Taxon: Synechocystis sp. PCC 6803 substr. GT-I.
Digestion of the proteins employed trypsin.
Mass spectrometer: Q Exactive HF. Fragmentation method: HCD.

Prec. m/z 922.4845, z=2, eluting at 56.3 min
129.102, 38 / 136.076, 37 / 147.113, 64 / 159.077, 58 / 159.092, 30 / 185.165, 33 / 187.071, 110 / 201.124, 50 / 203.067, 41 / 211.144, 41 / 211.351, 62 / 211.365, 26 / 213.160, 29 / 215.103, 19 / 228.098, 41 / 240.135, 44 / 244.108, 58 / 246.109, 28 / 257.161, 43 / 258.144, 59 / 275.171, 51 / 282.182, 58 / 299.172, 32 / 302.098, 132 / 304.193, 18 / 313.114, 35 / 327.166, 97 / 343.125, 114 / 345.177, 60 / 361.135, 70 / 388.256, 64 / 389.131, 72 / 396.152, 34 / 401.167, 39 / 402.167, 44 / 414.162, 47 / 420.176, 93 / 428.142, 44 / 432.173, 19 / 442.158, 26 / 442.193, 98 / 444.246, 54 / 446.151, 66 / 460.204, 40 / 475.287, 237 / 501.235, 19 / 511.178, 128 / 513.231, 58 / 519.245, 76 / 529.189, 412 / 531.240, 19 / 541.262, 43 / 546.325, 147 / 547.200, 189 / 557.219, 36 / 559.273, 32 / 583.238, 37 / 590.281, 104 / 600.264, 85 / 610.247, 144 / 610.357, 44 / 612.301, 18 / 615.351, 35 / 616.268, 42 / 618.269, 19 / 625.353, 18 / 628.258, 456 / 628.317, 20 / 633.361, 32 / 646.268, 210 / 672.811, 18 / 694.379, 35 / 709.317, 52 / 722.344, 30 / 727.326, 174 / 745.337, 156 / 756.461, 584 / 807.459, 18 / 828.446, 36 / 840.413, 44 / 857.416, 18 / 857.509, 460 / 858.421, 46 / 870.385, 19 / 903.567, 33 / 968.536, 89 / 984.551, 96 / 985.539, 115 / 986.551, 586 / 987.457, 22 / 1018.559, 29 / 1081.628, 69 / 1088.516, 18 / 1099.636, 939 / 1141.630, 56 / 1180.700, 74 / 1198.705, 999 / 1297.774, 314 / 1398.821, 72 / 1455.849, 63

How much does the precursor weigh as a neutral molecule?
With 1.00728 as the proton mass, (m/z − 1.00728) × 2 = 1842.954 Da.

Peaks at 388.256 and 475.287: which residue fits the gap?
Measured gap 87.031 versus residue mass 87.032: a match to serine (S).

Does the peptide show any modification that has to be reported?
Nope.

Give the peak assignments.
147.11 is y1, 275.17 is y2, 388.26 is y3, 475.29 is y4, 546.33 is y5, 756.46 is y7, 857.51 is y8, 986.55 is y9, 1099.64 is y10, 1198.71 is y11, 1297.77 is y12, 1398.82 is y13, 1455.85 is y14, 187.07 is b2, 302.10 is b3, 389.13 is b4, 446.15 is b5, 547.20 is b6, 646.27 is b7, 745.34 is b8, 858.42 is b9, 987.46 is b10, 1088.52 is b11, 129.10 is y1-H2O, 257.16 is y2-H2O, 258.14 is y2-NH3, 968.54 is y9-H2O, 1081.63 is y10-H2O, 1180.70 is y11-H2O, 428.14 is b5-H2O, 529.19 is b6-H2O, 628.26 is b7-H2O, 727.33 is b8-H2O, 840.41 is b9-H2O, 159.08 is a2, 361.14 is a4, 618.27 is a7, 185.17 is int. VL-CO, 201.12 is int. TV, 203.07 is int. DS, 211.14 is int. PL, 213.16 is int. VL, 228.10 is int. SGT-H2O, 246.11 is int. SGT, 282.18 is int. PLA, 345.18 is int. SGTV, 610.36 is int. PLASLQ

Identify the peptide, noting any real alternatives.
DADSGTVVLETPLASLQK 99%

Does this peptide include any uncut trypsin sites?
Zero missed sites.